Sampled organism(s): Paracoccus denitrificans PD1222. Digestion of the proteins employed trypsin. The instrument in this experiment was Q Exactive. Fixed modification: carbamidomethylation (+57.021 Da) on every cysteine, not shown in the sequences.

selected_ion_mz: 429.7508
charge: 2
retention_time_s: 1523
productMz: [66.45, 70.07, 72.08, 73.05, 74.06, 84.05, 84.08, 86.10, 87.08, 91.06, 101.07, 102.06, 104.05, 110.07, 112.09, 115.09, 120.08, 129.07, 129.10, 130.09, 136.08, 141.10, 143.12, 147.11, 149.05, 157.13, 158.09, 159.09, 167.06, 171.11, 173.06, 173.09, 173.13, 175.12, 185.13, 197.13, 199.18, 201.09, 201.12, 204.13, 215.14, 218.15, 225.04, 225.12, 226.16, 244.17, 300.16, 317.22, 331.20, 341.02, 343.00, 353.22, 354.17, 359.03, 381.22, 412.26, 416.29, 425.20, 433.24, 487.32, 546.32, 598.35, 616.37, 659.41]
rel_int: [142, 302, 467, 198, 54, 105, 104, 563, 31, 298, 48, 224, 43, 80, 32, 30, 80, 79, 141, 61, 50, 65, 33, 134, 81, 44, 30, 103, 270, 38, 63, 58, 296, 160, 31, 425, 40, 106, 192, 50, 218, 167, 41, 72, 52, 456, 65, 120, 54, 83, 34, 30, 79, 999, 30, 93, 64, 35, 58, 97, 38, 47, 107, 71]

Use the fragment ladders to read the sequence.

A precursor at m/z 429.7508 with charge 2+ means a neutral mass of 857.487 Da.

Starting from water plus a proton (19.018), the y series reads from the C-terminus:
y1 147.11: +128.09 = K
y2 218.15: +71.04 = A
y3 317.22: +99.07 = V
y4 416.29: +99.07 = V
y5 487.32: +71.03 = A
y6 616.37: +129.05 = E
Going from the last y ion to the whole peptide (MH+): 242.12 = a gap, perhaps E + L/I, or K + N

So far the sequence reads [gap 242.12]EAVVAK, with masses in place of the unread parts.

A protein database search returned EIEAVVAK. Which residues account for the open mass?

242.12 = EI (calculated 242.127)
Its calculated mass is 857.486 Da, and the precursor gives 857.487.

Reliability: 99%
Fragment assignments: Imm-V = 72.08; Imm-E-H2O = 84.05; Imm-K-NH3 = 84.08; Imm-L/I = 86.10; a1 = 102.06; y1-H2O = 129.10; y1-NH3 = 130.09; y1 = 147.11; y2-NH3 = 201.12; a2 = 215.14; y2 = 218.15; b2-H2O = 225.12; y5^2 = 244.17; internal-EAV = 300.16; y3 = 317.22; b3-H2O = 354.17; y4 = 416.29; b4-H2O = 425.20; y5 = 487.32; y6-H2O = 598.35; y6 = 616.37